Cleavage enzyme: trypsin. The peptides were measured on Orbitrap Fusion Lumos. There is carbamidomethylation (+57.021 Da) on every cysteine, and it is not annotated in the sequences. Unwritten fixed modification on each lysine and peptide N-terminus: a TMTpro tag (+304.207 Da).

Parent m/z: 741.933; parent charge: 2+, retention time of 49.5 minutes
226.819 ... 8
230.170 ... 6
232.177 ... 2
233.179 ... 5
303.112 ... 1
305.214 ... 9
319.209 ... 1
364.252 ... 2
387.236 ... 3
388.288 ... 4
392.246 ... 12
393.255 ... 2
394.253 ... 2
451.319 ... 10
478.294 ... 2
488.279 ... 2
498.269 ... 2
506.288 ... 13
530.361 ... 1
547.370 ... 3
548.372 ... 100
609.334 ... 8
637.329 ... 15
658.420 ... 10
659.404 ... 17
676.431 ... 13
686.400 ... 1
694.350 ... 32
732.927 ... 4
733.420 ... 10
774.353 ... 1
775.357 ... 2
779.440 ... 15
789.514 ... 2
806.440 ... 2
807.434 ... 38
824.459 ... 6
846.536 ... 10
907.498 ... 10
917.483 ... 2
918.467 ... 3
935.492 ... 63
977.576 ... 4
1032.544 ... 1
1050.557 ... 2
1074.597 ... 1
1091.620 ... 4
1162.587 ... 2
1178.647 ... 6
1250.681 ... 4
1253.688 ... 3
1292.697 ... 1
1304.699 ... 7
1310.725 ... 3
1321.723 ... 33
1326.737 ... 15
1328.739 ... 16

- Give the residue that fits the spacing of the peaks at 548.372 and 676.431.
  Gap: 128.059 | Match: glutamine (Q) | Residue mass: 128.059

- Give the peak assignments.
  - y1 +K, 451.319
- y2 +P, 548.372
- y3 +Q, 676.431
- y4 +I, 789.514
- y5 +G, 846.536
- y6 +M, 977.576
- y7 +N, 1091.620
- b1 +S, 392.246
- b2 +N, 506.288
- b3 +M, 637.329
- b4 +G, 694.350
- b5 +I, 807.434
- b6 +Q, 935.492
- b7 +P, 1032.544
- y2-H2O, 530.361
- y3-H2O, 658.420
- y3-NH3, 659.404
- y7-NH3, 1074.597
- b2-H2O, 488.279
- b6-H2O, 917.483
- b6-NH3, 918.467
- a1, 364.252
- a2, 478.294
- a3, 609.334
- a5, 779.440
- a6, 907.498
- parent-H2O++, 732.927
- parent-NH3++, 733.420
- NMG internal, 303.112
- intact tag, 305.214

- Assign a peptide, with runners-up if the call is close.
  SNMGIQPK (confidence 0.99)